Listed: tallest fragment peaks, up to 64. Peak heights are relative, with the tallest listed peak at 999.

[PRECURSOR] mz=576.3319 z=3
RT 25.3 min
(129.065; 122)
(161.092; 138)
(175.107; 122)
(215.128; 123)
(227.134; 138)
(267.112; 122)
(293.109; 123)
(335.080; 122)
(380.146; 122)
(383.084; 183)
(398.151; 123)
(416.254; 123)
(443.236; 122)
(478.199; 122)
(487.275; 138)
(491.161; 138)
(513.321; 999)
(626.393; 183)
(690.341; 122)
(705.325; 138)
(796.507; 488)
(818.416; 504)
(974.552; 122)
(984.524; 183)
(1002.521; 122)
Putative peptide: AGVEYGQLLAVLPLQR
Match confidence: 0.99
Chemical formula: C79H131N21O22 | Calculated monoisotopic mass: 1725.9778 Da | Error: -2.2 ppm | Backbone bonds with an ion: 8 of 15 | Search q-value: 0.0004 | Stretches of unproven order: A1-G2, V3-Q7, L14-R16
Assignments:
  513.32 y4
  818.42 b8
  796.51 y7
  626.39 y5
  984.52 b10-H2O
  705.33 b7
  416.25 y3
  129.07 b2
  1002.52 b10

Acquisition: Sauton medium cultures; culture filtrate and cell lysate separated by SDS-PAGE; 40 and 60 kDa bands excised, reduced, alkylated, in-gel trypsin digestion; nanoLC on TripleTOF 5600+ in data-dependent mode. The sample: organism: Mycobacterium bovis BCG; medium: Sauton medium; extract: SDS-PAGE gel band, in-gel trypsin digest. The sample was digested using trypsin. For these measurements the instrument was TripleTOF 5600.